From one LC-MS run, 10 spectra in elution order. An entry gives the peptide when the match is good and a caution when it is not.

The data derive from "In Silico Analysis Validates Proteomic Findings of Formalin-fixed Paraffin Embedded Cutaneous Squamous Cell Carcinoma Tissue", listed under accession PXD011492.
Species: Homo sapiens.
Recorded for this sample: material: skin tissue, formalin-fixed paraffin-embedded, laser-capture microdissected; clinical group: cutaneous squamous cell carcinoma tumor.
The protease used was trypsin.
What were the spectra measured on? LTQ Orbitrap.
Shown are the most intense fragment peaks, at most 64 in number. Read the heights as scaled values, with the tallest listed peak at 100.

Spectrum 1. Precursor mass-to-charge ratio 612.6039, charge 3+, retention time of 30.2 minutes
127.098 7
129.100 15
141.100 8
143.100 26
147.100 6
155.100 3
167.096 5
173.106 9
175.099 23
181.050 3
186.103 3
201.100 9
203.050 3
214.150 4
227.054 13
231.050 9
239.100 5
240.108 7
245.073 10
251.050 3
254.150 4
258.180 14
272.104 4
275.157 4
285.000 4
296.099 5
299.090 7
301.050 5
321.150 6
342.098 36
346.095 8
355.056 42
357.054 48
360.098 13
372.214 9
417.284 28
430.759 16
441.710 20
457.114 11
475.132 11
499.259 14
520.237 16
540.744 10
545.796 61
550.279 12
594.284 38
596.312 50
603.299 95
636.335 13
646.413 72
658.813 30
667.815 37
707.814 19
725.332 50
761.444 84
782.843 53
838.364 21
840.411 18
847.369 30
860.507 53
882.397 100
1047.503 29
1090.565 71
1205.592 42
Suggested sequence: AAEDDEDDDVDTKK(me)QK
Match probability: 80%
Could also be: AAEDDEDDDVDTK(me)KQK - 5%; other - 15%
These differ only in where the modification sits.
Precursor neutral mass: 1834.790 Da
Identified fragments under the best match:
129.10 y1-H2O
245.07 ED internal
360.10 EDD internal
417.28 y3
430.76 y7++
594.28 y10-H2O++
603.30 y10++
646.41 y5
658.81 y11-H2O++
667.82 y11++
725.33 y12++
761.44 y6
782.84 y13++
838.36 y14-H2O++
847.37 y14++
860.51 y7
1090.57 y9
1205.59 y10

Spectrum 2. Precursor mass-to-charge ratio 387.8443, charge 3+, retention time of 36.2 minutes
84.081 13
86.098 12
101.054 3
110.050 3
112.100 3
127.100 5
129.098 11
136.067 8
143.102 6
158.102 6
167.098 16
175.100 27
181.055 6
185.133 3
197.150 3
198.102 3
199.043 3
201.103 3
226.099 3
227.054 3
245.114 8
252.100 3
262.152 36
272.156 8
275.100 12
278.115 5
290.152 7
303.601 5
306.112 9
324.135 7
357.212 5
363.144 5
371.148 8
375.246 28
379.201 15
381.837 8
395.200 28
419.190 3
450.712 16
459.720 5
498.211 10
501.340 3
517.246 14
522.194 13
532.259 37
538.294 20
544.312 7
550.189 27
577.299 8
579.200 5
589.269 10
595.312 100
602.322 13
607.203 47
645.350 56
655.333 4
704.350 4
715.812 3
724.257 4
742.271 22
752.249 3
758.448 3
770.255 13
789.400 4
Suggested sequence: QDEH(cam)GYISR
Match probability: 90%
Monoisotopic mass: 1160.5210 Da; Precursor neutral mass: 1160.511 Da; Residues the ladder does not order: Y6-I7, S8-R9
Identified fragments:
86.10 imm L/I
262.15 y2
275.10 b4-H2O++
381.84 precursor-H2O+++
395.20 y6++
450.71 y7-H2O++
459.72 y7++
517.25 y8++
538.29 y4
550.19 b4-NH3
577.30 y5-H2O
595.31 y5
607.20 b5-NH3
770.26 b6-NH3
789.40 y6

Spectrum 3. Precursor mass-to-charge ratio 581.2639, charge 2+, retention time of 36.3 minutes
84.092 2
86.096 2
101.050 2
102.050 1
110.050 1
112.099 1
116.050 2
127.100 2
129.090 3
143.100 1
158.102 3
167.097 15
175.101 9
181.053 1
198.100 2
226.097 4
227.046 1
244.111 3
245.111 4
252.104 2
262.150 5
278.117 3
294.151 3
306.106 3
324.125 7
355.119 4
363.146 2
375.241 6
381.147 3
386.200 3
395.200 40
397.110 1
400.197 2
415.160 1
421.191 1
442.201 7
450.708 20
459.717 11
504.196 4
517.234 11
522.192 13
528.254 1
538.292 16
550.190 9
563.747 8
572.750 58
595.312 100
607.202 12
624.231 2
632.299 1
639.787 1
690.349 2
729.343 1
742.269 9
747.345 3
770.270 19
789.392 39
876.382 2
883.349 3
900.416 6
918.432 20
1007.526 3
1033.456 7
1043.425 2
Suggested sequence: QDEH(cam)GYISR
Match probability: 75%
Could also be: other - 25%
Precursor neutral mass: 1160.513 Da
Identified fragments:
86.10 imm L/I
252.10 H(cam)G internal
262.15 y2
324.13 EH(cam) internal
355.12 b3-H2O
381.15 EH(cam)G internal
395.20 y6++
459.72 y7++
517.23 y8++
528.25 H(cam)GYI internal
538.29 y4
572.75 precursor-NH3++
595.31 y5
607.20 b5-NH3
624.23 b5
770.27 b6-NH3
789.39 y6
883.35 b7-NH3
900.42 y7-H2O
918.43 y7
1033.46 y8

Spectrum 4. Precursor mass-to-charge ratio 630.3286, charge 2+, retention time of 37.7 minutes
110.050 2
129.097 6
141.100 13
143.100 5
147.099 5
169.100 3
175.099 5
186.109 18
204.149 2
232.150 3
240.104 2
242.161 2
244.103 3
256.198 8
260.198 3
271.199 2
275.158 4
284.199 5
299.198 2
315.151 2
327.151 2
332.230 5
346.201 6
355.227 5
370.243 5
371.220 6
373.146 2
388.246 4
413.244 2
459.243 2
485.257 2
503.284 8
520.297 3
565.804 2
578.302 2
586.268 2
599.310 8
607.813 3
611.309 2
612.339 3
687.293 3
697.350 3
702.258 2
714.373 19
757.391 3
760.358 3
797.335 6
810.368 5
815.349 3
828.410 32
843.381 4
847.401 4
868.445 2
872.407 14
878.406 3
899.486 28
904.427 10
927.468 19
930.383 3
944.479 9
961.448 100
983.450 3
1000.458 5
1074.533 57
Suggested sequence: (cam)-KLGGSQEDQIK
Match probability: 80%
Could also be: K(cam)LGGSQEDQIK - 10%
These differ only in where the modification sits.
Precursor neutral mass: 1258.643 Da
Identified fragments under the best match:
260.20 y2
370.24 y3-H2O
371.22 y3-NH3
388.25 y3
413.24 b4
503.28 y4
611.31 b6-NH3
757.39 b7
847.40 y7
872.41 b8
904.43 y8
961.45 y9
983.45 b9-NH3
1000.46 b9
1074.53 y10

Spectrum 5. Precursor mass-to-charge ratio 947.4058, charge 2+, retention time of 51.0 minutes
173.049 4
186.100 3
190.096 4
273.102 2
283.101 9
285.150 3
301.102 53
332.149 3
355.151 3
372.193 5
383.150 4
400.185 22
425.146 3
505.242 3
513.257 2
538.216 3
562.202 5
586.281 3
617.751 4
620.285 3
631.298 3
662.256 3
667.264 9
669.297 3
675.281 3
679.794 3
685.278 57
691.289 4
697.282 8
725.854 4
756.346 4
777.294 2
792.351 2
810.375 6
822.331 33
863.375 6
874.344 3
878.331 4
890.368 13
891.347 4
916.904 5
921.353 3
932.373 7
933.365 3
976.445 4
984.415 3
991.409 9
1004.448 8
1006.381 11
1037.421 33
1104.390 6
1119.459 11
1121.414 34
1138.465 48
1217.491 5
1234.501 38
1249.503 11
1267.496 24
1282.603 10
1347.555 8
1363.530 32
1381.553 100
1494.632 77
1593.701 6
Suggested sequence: DGQVINETSQHH(cam)DDLE
Match probability: 60%
Could also be: DGQVINETSQHHD(cam)DLE - 5%; DGQVINETSQHHDD(cam)LE - 5%; other - 30%
These differ only in where the modification sits.
Precursor neutral mass: 1892.797 Da
Identified fragments under the best match:
283.10 b3-H2O
383.15 b4-NH3
400.19 b4
513.26 b5
667.26 y5-H2O
685.28 y5
756.35 b7
822.33 y6
932.37 y7-H2O
933.37 y7-NH3
1037.42 y8
1138.47 y9
1249.50 y10-H2O
1267.50 y10
1363.53 y11-H2O
1381.55 y11
1494.63 y12
1593.70 y13

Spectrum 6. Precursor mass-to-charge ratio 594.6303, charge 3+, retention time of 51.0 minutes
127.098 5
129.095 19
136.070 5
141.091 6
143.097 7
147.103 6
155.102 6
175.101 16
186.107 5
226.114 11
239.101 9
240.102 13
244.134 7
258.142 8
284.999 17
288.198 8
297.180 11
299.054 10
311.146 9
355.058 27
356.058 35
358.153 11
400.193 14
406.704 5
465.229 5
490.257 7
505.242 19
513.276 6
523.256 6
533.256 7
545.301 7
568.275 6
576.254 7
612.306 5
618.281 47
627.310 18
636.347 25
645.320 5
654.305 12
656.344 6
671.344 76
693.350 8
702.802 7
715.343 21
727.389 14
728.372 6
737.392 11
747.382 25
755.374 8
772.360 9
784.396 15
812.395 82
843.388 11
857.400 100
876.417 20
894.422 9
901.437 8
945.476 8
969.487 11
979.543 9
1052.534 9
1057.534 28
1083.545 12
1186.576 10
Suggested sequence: (cam)-RADLNQGIGEPQSPSR
Match probability: 30%
Could also be: RAD(cam)LNQGIGEPQSPSR - 10%; other - 60%
These differ only in where the modification sits.
Precursor neutral mass: 1780.869 Da
Identified fragments under the best match:
400.19 b3
406.70 b7++
513.28 b4
627.31 b5
654.31 y6-NH3
671.34 y6
755.37 b6
784.40 a7
812.40 b7
857.40 y8

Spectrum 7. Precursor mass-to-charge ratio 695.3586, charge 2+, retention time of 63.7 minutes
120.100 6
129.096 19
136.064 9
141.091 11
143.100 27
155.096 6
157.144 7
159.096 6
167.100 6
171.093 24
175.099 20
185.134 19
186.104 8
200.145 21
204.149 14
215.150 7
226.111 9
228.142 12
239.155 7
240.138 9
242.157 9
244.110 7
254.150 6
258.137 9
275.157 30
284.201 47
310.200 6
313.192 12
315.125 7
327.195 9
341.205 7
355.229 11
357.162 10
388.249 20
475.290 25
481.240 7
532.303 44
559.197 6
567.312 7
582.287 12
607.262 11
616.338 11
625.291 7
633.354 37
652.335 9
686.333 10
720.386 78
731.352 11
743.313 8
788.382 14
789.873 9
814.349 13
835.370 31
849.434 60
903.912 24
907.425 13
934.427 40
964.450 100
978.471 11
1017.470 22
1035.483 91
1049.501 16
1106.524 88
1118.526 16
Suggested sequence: no peptide assigned
Precursor neutral mass: 1388.703 Da

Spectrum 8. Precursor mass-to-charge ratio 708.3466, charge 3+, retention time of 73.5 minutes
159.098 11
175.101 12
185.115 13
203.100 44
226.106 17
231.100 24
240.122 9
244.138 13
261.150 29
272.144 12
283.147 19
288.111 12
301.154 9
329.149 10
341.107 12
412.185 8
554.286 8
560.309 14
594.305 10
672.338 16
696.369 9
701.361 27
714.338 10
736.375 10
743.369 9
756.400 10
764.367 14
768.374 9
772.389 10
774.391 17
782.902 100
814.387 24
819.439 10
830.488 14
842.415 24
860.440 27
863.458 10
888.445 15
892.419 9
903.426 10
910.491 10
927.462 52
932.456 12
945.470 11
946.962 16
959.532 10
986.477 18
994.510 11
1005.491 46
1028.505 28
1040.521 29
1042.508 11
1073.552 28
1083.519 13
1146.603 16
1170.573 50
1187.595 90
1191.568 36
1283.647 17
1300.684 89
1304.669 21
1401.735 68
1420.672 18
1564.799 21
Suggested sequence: TEGDGVYTLNNEK(me)QWINK
Match probability: 40%
Could also be: other - 60%
Precursor neutral mass: 2122.018 Da
Identified fragments:
203.10 a2
231.10 b2
261.15 y2
272.14 y4-NH3++
288.11 b3
560.31 y4
594.31 y9++
701.36 y11++
774.39 y12-NH3++
782.90 y12++
830.49 y6
946.96 y16++
959.53 y7
1073.55 y8
1170.57 y9-NH3
1187.60 y9
1283.65 y10-NH3
1300.68 y10
1401.74 y11
1564.80 y12

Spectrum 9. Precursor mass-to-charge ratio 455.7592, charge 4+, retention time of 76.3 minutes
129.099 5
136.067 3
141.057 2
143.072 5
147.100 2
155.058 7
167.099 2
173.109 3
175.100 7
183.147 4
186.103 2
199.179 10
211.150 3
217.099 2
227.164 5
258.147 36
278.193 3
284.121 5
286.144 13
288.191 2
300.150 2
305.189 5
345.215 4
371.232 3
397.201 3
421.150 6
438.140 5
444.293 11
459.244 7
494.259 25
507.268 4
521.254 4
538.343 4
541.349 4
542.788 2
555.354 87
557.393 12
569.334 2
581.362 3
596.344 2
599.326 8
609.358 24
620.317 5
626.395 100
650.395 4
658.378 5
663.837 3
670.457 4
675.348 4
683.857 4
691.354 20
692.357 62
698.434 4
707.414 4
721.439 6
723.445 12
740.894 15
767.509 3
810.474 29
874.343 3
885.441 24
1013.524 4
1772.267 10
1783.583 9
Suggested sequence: LLLPGELAKH(cam)AVSEGTK
Match probability: 75%
Could also be: other - 25%
Precursor neutral mass: 1819.008 Da
Identified fragments:
129.10 y1-H2O
199.18 a2
284.12 PGE internal
300.15 GEL internal
494.26 y14+++
507.27 y9++
521.25 y5
542.79 y10++
599.33 y11++
620.32 y6
650.40 b12++
663.84 y12++
683.86 y13-NH3++
691.35 y7
692.36 y13++
740.89 y14++
885.44 y8
1013.52 y9

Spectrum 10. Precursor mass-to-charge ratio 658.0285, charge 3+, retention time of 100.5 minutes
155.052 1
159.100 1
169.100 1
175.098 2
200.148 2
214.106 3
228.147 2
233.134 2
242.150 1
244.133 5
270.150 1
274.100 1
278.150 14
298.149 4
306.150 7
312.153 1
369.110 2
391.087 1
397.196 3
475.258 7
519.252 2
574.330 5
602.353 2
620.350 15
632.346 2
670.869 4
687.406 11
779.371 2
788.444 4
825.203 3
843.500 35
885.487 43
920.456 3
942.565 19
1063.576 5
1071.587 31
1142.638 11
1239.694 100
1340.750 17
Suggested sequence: (cam)-TFVNITPAEVGVLVGKDR
Match probability: 65%
Could also be: other - 35%
Precursor neutral mass: 1971.064 Da
Identified fragments:
278.15 a2
306.15 b2
475.26 y4
519.25 b4
574.33 y5
620.35 y12++
632.35 b5
670.87 y13++
687.41 y6
843.50 y8
942.57 y9
1071.59 y10
1142.64 y11
1239.69 y12
1340.75 y13